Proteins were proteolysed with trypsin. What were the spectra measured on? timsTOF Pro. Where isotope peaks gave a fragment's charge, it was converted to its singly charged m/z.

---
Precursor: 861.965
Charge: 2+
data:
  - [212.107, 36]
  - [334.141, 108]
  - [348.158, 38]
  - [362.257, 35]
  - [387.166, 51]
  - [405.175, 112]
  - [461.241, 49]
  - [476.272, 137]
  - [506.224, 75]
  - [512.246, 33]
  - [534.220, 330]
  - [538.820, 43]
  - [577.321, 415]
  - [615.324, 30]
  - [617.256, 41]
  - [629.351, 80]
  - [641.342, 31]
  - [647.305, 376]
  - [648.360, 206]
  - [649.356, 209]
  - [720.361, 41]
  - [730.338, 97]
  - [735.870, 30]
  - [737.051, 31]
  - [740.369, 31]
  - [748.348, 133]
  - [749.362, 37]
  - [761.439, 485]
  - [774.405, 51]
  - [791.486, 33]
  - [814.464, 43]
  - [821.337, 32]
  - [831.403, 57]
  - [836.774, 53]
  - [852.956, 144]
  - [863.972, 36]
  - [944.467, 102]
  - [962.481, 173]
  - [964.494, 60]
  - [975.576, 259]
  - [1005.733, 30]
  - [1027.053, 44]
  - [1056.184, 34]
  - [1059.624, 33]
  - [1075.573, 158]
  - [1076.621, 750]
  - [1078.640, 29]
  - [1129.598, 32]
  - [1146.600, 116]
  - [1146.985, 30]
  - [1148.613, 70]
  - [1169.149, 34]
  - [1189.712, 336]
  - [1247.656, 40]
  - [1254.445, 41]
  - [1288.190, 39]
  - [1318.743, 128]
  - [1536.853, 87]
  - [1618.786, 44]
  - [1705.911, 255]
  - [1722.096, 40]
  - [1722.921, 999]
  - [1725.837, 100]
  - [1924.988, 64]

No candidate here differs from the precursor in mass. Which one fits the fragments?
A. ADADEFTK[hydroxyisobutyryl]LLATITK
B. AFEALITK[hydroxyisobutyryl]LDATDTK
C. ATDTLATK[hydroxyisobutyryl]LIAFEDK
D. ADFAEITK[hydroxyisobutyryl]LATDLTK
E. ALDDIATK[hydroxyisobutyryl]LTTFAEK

ADFAEITK[hydroxyisobutyryl]LATDLTK, option D. Number of matched b and y ions: 1 for A, 1 for B, 0 for C, 19 for D and 1 for E.

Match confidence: 90%
Annotation: 334.141 (b3), 348.158 (int FAE), 387.166 (b4-H2O), 405.175 (b4), 461.241 (int FAEI), 476.272 (y4), 506.224 (a5), 534.220 (b5), 538.820 (y9++), 577.321 (y5), 615.324 (b11-H2O++), 647.305 (b6), 648.360 (y6), 720.361 (a7), 730.338 (b7-H2O), 748.348 (b7), 761.439 (y7), 852.956 (precursor-H2O++), 944.467 (b8-H2O), 962.481 (b8), 975.576 (y8), 1075.573 (b9), 1076.621 (y9), 1129.598 (b10-NH3), 1146.600 (b10), 1189.712 (y10), 1247.656 (b11), 1318.743 (y11), 1536.853 (y13), 1722.921 (precursor)